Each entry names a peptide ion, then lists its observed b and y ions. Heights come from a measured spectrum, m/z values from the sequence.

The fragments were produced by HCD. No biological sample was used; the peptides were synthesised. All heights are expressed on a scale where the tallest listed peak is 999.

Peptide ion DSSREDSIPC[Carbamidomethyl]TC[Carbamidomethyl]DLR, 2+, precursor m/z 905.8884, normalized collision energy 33
175.119 ... 166 (y1+)
288.203 ... 999 (y2+)
446.199 ... 47 (b4+)
575.242 ... 51 (b5+)
690.269 ... 344 (b6+)
777.301 ... 47 (b7+)
848.375 ... 632 (y14++)
890.385 ... 230 (b8+)
921.392 ... 467 (y7+)
1034.476 ... 44 (y8+)
1121.508 ... 295 (y9+)
1236.535 ... 31 (y10+)
1365.577 ... 54 (y11+)
1408.547 ... 96 (b12+)
1523.574 ... 626 (b13+)
1636.658 ... 35 (b14+)

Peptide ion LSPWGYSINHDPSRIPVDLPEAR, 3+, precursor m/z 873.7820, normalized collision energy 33
175.119 ... 218 (y1+)
201.123 ... 398 (b2+)
246.156 ... 381 (y2+)
298.176 ... 64 (b3+)
585.336 ... 931 (y5+)
675.380 ... 999 (y12++)
732.894 ... 126 (y13++)
801.423 ... 239 (y14++)
858.445 ... 252 (y15++)
896.484 ... 169 (y8+)
914.987 ... 90 (y16++)
958.503 ... 457 (y17++)
1040.035 ... 175 (y18++)
1068.545 ... 884 (y19++)
1161.585 ... 365 (y20++)
1210.111 ... 274 (y21++)
1349.754 ... 142 (y12+)

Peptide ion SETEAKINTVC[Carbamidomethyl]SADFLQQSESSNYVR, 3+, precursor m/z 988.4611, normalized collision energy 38
175.119 ... 615 (y1+)
217.082 ... 202 (b2+)
274.187 ... 200 (y2+)
318.130 ... 137 (b3+)
437.251 ... 137 (y3+)
518.209 ... 64 (b5+)
551.294 ... 175 (y4+)
638.326 ... 252 (y5+)
725.358 ... 604 (y6+)
854.400 ... 364 (y7+)
941.432 ... 999 (y8+)
974.479 ... 123 (b9+)
1069.491 ... 673 (y9+)
1073.547 ... 183 (b10+)
1197.549 ... 506 (y10+)
1310.634 ... 232 (y11+)
1457.702 ... 97 (y12+)
1506.674 ... 68 (b14+)
1572.729 ... 78 (y13+)

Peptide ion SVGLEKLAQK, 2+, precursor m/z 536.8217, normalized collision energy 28
147.113 ... 228 (y1+)
187.108 ... 366 (b2+)
244.129 ... 176 (b3+)
275.171 ... 46 (y2+)
346.208 ... 62 (y3+)
357.213 ... 59 (b4+)
415.261 ... 72 (y7++)
443.771 ... 999 (y8++)
459.293 ... 91 (y4+)
463.769 ... 20 (b9++)
486.256 ... 50 (b5+)
493.306 ... 117 (y9++)
587.388 ... 117 (y5+)
716.430 ... 223 (y6+)
727.435 ... 35 (b7+)
798.472 ... 79 (b8+)
886.536 ... 692 (y8+)
926.531 ... 77 (b9+)

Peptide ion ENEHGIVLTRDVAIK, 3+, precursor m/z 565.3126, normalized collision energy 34
147.113 ... 999 (y1+)
244.093 ... 229 (b2+)
260.197 ... 192 (y2+)
373.135 ... 49 (b3+)
430.302 ... 101 (y4+)
497.254 ... 119 (b9++)
507.819 ... 67 (y9++)
510.194 ... 73 (b4+)
564.361 ... 54 (y10++)
567.216 ... 79 (b5+)
592.872 ... 453 (y11++)
632.818 ... 274 (b11++)
680.300 ... 106 (b6+)
682.352 ... 334 (b12++)
717.870 ... 687 (b13++)
725.922 ... 94 (y13++)
774.412 ... 118 (b14++)
779.368 ... 84 (b7+)
915.562 ... 88 (y8+)
1014.631 ... 59 (y9+)
1127.715 ... 49 (y10+)
1184.736 ... 55 (y11+)
1434.734 ... 48 (b13+)

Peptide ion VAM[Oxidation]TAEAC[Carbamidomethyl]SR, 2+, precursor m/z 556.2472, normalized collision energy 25
171.113 ... 306 (b2+)
262.151 ... 173 (y2+)
318.148 ... 292 (b3+)
419.196 ... 267 (b4+)
471.194 ... 823 (y8++)
506.713 ... 354 (y9++)
622.261 ... 496 (y5+)
693.298 ... 999 (y6+)
794.346 ... 653 (y7+)
941.382 ... 305 (y8+)

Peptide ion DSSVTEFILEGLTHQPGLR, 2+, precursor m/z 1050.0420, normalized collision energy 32
175.119 ... 67 (y1+)
290.098 ... 127 (b3+)
389.167 ... 71 (b4+)
442.277 ... 766 (y4+)
490.214 ... 99 (b5+)
570.336 ... 263 (y5+)
619.257 ... 137 (b6+)
667.383 ... 70 (y12++)
707.395 ... 248 (y6+)
740.917 ... 82 (y13++)
766.325 ... 181 (b7+)
805.438 ... 62 (y14++)
808.442 ... 331 (y7+)
855.962 ... 150 (y15++)
879.409 ... 115 (b8+)
921.526 ... 145 (y8+)
978.548 ... 838 (y9+)
992.529 ... 64 (y18++)
1107.591 ... 796 (y10+)
1178.558 ... 57 (b11+)
1220.675 ... 999 (y11+)
1333.759 ... 512 (y12+)
1480.827 ... 357 (y13+)
1529.748 ... 56 (b14+)
1609.870 ... 161 (y14+)
1657.807 ... 101 (b15+)
1710.917 ... 208 (y15+)

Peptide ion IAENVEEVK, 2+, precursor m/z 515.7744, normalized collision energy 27
147.113 ... 70 (y1+)
185.128 ... 428 (b2+)
246.181 ... 87 (y2+)
314.171 ... 60 (b3+)
375.224 ... 52 (y3+)
423.714 ... 18 (y7++)
459.232 ... 31 (y8++)
504.266 ... 129 (y4+)
527.282 ... 28 (b5+)
603.335 ... 83 (y5+)
717.378 ... 280 (y6+)
846.420 ... 999 (y7+)
884.436 ... 17 (b8+)
917.457 ... 876 (y8+)